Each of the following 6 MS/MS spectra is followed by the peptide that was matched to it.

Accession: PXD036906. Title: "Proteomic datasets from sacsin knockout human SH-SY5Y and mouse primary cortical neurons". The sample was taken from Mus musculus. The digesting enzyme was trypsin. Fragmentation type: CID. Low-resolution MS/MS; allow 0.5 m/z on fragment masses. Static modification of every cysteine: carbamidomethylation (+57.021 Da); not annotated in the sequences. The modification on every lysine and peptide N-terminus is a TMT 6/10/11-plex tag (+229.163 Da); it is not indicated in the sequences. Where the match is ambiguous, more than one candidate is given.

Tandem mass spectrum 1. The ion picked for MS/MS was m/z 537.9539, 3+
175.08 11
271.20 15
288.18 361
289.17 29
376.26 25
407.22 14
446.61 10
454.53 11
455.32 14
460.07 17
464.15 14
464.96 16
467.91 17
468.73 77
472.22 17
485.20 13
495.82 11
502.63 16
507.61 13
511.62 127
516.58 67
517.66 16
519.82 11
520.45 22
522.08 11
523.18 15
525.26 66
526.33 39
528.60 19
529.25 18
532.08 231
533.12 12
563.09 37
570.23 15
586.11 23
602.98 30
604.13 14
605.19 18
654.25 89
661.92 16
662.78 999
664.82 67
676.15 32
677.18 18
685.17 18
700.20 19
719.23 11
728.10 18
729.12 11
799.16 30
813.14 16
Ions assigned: 288.18 -> y2, 563.09 -> y4, 676.15 -> y5, 586.11 -> b3, 799.16 -> b5, 468.73 -> b6^2, 525.26 -> b7^2, 662.78 -> b9^2, 654.25 -> b9-17^2 or b9-18^2, 532.08 -> precursor-18^3, 677.18 -> y5 isotope
Best candidate: IENVNHLCDLR
Certainty: 99%
Bonds covered: 5 of 10
Precursor neutral mass: 1610.840 Da

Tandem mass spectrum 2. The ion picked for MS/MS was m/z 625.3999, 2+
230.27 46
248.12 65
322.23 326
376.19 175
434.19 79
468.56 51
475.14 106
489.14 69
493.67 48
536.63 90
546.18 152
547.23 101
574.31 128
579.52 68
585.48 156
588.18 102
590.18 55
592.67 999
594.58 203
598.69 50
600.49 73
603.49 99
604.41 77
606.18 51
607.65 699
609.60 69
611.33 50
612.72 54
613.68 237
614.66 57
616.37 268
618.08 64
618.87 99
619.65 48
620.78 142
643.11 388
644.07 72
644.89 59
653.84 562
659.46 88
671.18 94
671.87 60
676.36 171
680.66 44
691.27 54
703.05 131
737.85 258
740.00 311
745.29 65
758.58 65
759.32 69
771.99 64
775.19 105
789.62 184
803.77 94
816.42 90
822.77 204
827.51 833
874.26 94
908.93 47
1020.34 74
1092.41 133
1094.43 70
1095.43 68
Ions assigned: 376.19 -> y1, 475.14 -> y2, 574.31 -> y3, 816.42 -> y5, 434.19 -> b2, 676.36 -> b4, 775.19 -> b5, 874.26 -> b6, 616.37 -> precursor-18^2
Best candidate: GFLEVVK
Certainty: 90%
Bonds covered: 4 of 6
Precursor neutral mass: 1248.785 Da

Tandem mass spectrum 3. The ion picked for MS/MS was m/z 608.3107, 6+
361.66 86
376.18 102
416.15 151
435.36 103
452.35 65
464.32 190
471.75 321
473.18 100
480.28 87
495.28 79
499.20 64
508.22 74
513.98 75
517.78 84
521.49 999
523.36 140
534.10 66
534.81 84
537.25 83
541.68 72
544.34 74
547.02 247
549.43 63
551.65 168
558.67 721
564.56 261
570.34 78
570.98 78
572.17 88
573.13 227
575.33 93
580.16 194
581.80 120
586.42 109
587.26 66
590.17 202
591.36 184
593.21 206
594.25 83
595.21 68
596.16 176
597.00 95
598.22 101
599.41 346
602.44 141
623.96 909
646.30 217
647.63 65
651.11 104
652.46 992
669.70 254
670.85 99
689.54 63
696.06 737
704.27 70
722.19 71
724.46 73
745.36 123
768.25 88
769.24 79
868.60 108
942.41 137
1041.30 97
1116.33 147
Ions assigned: 623.96 -> y11^2, 652.46 -> y12^2, 696.06 -> y13^2, 745.36 -> y14^2, 646.30 -> y18^3, 480.28 -> b2, 593.21 -> b3, 942.41 -> b6, 471.75 -> b6^2, 521.49 -> b7^2, 452.35 -> a2, 575.33 -> b3-18 or y10^2, 594.25 -> b3 isotope
Best candidate: SYIEGYVPSQADVAVFEAVSGPPPADLCHALR
Certainty: 90%
Bonds covered: 9 of 31
Precursor neutral mass: 3643.821 Da

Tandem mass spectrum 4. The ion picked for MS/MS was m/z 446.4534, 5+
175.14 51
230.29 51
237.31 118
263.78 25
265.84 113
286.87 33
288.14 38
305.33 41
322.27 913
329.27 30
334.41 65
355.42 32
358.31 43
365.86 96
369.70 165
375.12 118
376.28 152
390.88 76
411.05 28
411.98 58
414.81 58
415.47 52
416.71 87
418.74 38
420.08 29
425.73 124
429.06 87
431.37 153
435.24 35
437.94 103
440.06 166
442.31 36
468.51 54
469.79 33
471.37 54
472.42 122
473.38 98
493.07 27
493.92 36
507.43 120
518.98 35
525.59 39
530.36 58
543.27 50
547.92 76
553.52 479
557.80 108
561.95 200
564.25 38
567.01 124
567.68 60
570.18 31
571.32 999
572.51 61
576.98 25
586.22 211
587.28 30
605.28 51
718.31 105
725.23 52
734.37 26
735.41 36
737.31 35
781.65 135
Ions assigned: 376.28 -> y1, 237.31 -> y2^2, 530.36 -> y3, 265.84 -> y3^2, 472.42 -> y6^2, 369.70 -> y7^3, 507.43 -> y10^3, 471.37 -> b2, 561.95 -> b7^2, 375.12 -> b7^3, 781.65 -> b10^2, 586.22 -> b12^3
Best candidate: QLTHIYHYYIHGPK
Certainty: 99%
Bonds covered: 8 of 13
Precursor neutral mass: 2227.231 Da

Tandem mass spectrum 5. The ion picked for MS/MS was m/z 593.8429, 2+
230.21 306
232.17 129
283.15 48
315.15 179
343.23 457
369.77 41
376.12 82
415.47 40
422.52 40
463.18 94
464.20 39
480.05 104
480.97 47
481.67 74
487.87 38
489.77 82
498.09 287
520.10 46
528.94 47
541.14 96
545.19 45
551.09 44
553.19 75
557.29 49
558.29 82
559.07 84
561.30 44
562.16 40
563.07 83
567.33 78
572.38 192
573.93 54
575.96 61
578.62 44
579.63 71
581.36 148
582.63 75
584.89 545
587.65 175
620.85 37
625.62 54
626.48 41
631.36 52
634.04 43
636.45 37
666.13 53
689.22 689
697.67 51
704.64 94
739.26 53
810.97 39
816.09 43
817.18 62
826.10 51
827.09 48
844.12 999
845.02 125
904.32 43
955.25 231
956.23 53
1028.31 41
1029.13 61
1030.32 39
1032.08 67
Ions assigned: 232.17 -> y2, 634.04 -> y5, 844.12 -> y7, 343.23 -> b1, 553.19 -> b3, 739.26 -> b4, 955.25 -> b6, 315.15 -> a1, 584.89 -> precursor-18^2, 845.02 -> y7 isotope, 956.23 -> b6 isotope
Best candidate: LPLWSEGR
Certainty: 85%
Bonds covered: 4 of 7
Precursor neutral mass: 1185.671 Da

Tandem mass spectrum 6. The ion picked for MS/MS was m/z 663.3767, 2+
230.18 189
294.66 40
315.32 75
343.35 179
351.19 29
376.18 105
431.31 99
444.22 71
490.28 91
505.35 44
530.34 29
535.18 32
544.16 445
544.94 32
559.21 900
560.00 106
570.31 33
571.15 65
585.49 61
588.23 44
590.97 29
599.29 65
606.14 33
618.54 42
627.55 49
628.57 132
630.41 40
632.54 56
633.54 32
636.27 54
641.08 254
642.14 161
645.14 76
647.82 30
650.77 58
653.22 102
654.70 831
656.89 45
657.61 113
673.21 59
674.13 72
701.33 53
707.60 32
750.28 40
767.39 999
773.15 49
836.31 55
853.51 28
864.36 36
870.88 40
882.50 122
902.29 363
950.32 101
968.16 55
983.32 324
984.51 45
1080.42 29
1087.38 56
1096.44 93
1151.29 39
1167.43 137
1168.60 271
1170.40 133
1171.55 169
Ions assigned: 376.18 -> y1, 490.28 -> y2, 653.22 -> y3, 767.39 -> y4, 882.50 -> y5, 983.32 -> y6, 343.35 -> b1, 444.22 -> b2, 559.21 -> b3, 673.21 -> b4, 836.31 -> b5, 950.32 -> b6, 636.27 -> y3-17, 750.28 -> y4-17, 864.36 -> y5-18, 315.32 -> a1, 654.70 -> precursor-18^2, 984.51 -> y6 isotope
Best candidate: LTDNYNK
Certainty: 99%
Bonds covered: 6 of 6
Precursor neutral mass: 1324.739 Da